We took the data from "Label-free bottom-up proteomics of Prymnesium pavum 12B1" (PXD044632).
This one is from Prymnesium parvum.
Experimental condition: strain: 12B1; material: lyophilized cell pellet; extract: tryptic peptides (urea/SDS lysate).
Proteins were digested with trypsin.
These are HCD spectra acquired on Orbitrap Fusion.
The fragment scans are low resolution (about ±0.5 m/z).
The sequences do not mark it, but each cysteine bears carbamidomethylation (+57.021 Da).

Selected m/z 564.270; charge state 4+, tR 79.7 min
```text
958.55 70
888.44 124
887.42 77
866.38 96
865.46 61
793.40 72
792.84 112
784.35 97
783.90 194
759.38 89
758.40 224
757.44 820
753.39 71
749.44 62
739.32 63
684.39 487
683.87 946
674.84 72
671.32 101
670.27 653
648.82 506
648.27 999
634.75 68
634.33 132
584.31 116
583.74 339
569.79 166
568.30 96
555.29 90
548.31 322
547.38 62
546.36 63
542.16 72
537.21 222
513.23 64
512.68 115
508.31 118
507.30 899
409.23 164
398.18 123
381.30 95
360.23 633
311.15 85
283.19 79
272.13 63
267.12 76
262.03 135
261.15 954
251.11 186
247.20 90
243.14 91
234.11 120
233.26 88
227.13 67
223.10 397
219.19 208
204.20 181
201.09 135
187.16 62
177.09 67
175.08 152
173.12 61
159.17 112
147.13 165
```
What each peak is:
147.13,y1
187.16,y2-NH3
204.20,y2
243.14,y3-H2O
261.15,y3
272.13,b3
360.23,y4
409.23,b4
507.30,y5
508.31,y5 isotope
537.21,b5
548.31,b10^2+
583.74,b11^2+
648.27,b12^2+
670.27,y6
671.32,y6 isotope
674.84,b13-H2O^2+
683.87,b13^2+
739.32,y7-H2O
749.44,b14^2+
757.44,y7
758.40,y7 isotope
783.90,b15-H2O^2+
792.84,b15^2+
865.46,b16-H2O^2+
888.44,y8
Call: AAEHQFRPTGAEAMSYFVGGK, near certain, 99%
Formula: C100H148N28O30S
Share of listed intensity explained: 64%
Bonds covered: 14 of 20
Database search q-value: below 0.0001
Taxon: Prymnesium parvum
Residues whose order the peaks leave open: A1-E3, F6-G10